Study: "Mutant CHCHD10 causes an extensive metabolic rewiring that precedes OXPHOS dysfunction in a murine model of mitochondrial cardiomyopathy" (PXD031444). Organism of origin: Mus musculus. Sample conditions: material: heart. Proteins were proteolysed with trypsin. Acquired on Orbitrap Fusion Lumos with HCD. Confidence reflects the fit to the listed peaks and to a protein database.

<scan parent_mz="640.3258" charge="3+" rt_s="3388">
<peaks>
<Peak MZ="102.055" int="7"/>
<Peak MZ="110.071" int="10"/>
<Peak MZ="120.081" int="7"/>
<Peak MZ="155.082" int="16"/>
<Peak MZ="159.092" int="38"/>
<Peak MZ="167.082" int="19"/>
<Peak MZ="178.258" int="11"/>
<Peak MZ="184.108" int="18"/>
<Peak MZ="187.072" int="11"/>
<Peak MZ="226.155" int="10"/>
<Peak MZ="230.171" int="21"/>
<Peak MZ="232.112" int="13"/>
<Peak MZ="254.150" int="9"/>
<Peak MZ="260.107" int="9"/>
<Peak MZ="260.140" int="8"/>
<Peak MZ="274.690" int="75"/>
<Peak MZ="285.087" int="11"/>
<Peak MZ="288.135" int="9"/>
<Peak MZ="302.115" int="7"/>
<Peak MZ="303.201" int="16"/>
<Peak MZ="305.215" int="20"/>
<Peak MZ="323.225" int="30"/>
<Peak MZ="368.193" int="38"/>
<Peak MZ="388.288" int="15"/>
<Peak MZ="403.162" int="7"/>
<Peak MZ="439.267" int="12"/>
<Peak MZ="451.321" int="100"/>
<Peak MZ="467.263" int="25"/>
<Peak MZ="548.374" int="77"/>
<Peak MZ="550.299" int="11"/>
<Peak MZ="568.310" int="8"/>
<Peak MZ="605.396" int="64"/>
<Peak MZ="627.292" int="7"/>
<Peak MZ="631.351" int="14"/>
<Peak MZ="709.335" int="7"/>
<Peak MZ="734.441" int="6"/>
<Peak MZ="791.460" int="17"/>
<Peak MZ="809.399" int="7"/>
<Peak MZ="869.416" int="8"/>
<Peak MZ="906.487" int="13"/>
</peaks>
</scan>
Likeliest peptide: QMPGVNVTWDGEGPK[TMTpro]
Chance of being right: 0.99
Elemental formula: C78[13C]7H132N20[15N]2O26S
Error: -1.2 ppm
Explained intensity: 76%
Bonds covered: 8 of 14
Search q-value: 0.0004
Species: Mus musculus
Observed mass: 1917.956 Da
Residues the ladder does not order: Q1-M2, P3-N6, V7-W9
Fragment matches:
  451.32 y1+
  548.37 y2+
  274.69 y2++
  605.40 y3+
  303.20 y3++
  734.44 y4+
  791.46 y5+
  906.49 y6+
  260.11 b2+
  627.29 b6+
  709.34 b7-NH3+
  809.40 b8-H2O+
  232.11 a2+
  155.08 int. PG
  187.07 int. GE
  254.15 int. PGV
  260.14 int. TW-CO
  288.14 int. TW
  302.12 int. WD
  368.19 int. PGVN
  403.16 int. TWD
  467.26 int. PGVNV
  568.31 int. PGVNVT
  102.06 imm E
  159.09 imm W
  305.22 cleaved tag